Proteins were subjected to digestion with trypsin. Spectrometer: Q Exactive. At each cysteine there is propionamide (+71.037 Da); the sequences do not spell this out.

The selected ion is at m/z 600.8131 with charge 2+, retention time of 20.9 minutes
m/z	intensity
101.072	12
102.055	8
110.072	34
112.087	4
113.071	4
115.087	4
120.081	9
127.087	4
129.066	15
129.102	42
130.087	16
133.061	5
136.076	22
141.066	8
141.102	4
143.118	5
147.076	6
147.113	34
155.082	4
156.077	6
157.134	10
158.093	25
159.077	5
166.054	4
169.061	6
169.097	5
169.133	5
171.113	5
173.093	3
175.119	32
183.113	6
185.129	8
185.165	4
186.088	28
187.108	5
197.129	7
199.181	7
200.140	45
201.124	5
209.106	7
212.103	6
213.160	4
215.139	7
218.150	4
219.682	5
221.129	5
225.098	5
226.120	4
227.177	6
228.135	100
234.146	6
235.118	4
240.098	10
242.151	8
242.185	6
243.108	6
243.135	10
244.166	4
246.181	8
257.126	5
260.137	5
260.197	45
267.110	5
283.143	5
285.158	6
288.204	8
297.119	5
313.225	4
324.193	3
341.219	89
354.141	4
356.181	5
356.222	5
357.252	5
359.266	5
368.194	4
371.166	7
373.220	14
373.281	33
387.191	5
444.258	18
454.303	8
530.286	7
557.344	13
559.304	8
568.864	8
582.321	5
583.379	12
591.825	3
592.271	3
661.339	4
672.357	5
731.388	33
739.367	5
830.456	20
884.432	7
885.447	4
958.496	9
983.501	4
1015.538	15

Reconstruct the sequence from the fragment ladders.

The 2+ precursor ion, m/z 600.8131, has neutral mass 1199.612 Da.

The y-ion series, read from the C-terminus, with a start of 19.018 (water plus a proton):
y1 175.119: +156.101 = R
y3 373.220: +198.101 = possibly P + T (order not shown)
y4 444.258: +71.038 = A
y5 557.344: +113.086 = L/I
y6 731.388: +174.044 = C(+71.04)
y7 830.456: +99.068 = V
y9 1015.538: +185.082 = possibly A + N, or G + Q (order not shown)
The whole peptide (MH+) lies 185.08 above the last y ion, matching possibly A + N, or G + Q (order not shown)

Reading from the N-terminal end, the b series starts at a proton (1.007):
b2 186.088: +185.081 = possibly A + N, or G + Q (order not shown)
b3 243.108: +57.020 = G
b4 371.166: +128.058 = Q

These singly charged ions give only part of the sequence: [185.081 Da]GQVCLA[198.101 Da]R. Read L as L or I.

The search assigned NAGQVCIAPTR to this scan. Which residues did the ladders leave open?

Gap 185.081 -> NA (185.080)
Gap 198.101 -> PT (198.100)
The peptide's calculated mass is 1199.608 Da.

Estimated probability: 99%
Peaks accounted for: 175.119 = y1; 373.220 = y3; 444.258 = y4; 557.344 = y5; 731.388 = y6; 830.456 = y7; 1015.538 = y9; 186.088 = b2; 243.108 = b3; 371.166 = b4; 169.061 = b2-NH3; 225.098 = b3-H2O; 354.141 = b4-NH3; 158.093 = a2; 257.126 = AGQ internal; 285.158 = GQV internal; 101.072 = immonium Q; 112.087 = immonium R-NH3